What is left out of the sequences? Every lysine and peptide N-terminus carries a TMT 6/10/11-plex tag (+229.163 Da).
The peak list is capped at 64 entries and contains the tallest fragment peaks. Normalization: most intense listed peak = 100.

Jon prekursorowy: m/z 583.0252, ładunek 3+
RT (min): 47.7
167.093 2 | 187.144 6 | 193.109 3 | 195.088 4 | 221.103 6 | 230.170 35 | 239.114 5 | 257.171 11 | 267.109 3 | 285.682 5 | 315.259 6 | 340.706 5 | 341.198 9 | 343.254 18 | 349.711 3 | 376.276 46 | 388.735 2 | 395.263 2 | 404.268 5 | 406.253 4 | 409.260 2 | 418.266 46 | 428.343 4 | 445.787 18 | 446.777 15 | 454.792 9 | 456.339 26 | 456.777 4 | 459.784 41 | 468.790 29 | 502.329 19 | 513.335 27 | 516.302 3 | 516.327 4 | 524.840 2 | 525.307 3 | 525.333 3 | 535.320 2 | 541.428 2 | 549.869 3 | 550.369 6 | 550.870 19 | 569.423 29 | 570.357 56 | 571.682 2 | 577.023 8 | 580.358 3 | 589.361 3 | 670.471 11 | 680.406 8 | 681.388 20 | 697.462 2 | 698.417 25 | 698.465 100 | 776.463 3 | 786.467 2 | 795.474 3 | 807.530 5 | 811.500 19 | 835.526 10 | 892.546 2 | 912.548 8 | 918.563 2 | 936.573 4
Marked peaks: y1+ +K at 376.276 | y2+ +H at 513.335 | y2++ at 257.171 | y3+ +G at 570.357 | y3++ at 285.682 | y4+ +Q at 698.417 | y4++ at 349.711 | y5+ +L at 811.500 | y5++ at 406.253 | y6+ +T at 912.548 | y6++ at 456.777 | y7++ +H at 525.307 | b1+ +L at 343.254 | b2+ +I at 456.339 | b3+ +L at 569.423 | b4+ +E at 698.465 | b5+ +H at 835.526 | b5++ at 418.266 | b6+ +T at 936.573 | b6++ at 468.790 | b7++ +L at 525.333 | b8++ +Q at 589.361 | y4-H2O+ at 680.406 | y4-NH3+ at 681.388 | y4-NH3++ at 341.198 | y7-H2O++ at 516.302 | b5-H2O++ at 409.260 | b6-H2O+ at 918.563 | b6-H2O++ at 459.784 | b7-H2O++ at 516.327 | b8-H2O++ at 580.358 | a1+ at 315.259 | a2+ at 428.343 | a3+ at 541.428 | a4+ at 670.471 | a5+ at 807.530 | p-H2O+++ at 577.023 | int GH-CO at 167.093 | int GH at 195.088 | int HT-H2O at 221.103 | int HT at 239.114 | int EH at 267.109 | cleaved tag at 230.170
ID: LILEHTLQGHK, 0.99
Mods: only the fixed ones; Chemical formula: C74[13C]8H137N19[15N]2O20; Calculated monoisotopic mass: 1746.0558 Da; Explained intensity: 83%; Bonds covered: 10 of 10; Protein: Probable cytosolic iron-sulfur protein assembly protein Ciao1 (Ciao1, Q7K1Y4); Neutral mass: 1746.054 Da

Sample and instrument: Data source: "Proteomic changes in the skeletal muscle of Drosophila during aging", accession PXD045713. Species: Drosophila melanogaster. The sample: run type: fraction series; strain: w1118; material: thorax (skeletal muscle), male; mixed conditions: age 1 week and 8 weeks; fraction: 11. The proteins underwent trypsin digestion. Mass spectrometer Orbitrap Fusion, fragmentation HCD.